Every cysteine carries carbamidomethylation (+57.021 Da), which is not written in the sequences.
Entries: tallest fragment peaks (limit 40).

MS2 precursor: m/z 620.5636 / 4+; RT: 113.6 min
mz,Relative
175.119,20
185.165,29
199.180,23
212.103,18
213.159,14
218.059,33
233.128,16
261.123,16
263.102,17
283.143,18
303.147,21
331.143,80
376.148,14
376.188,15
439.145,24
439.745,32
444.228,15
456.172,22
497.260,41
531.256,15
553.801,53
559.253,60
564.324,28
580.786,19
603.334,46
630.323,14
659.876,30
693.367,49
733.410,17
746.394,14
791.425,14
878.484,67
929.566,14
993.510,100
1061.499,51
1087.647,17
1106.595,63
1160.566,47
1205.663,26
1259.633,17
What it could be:
#1 CGILDPNEDFLVIDGKEFNKR	secure, 99%
Modified residues: only the fixed ones
Molecular formula: C109H171N29O35S
Precursor error: +1.6 ppm
Share of listed intensity explained: 74%
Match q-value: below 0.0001
Measured neutral mass: 2478.225 Da
Peak identities:
| m/z | ion |
|---|---|
| 175.12 | y1 |
| 185.17 | internal LV-CO |
| 212.10 | internal PN |
| 213.16 | internal LV |
| 218.06 | b2 |
| 263.10 | internal DF |
| 303.15 | a3 |
| 331.14 | b3 |
| 376.19 | internal DFL |
| 439.75 | y7²⁺ |
| 444.23 | b4 |
| 456.17 | internal DPNE |
| 497.26 | y8²⁺ |
| 531.26 | a5 |
| 553.80 | y9²⁺ |
| 559.25 | b5 |
| 564.32 | y4 |
| 603.33 | y10²⁺ |
| 659.88 | y11²⁺ |
| 693.37 | y5 |
| 733.41 | y12²⁺ |
| 878.48 | y7 |
| 993.51 | y8 |
| 1106.60 | y9 |
| 1205.66 | y10 |

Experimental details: Origin (species): Mytilus edulis. Sample conditions: material: digestive gland mitochondria; extract: phosphoprotein enrichment; treatment: hypoxia-reoxygenation (10 min anoxia, 15 min reoxygenation). Digestion of the proteins employed trypsin. Run on Q Exactive.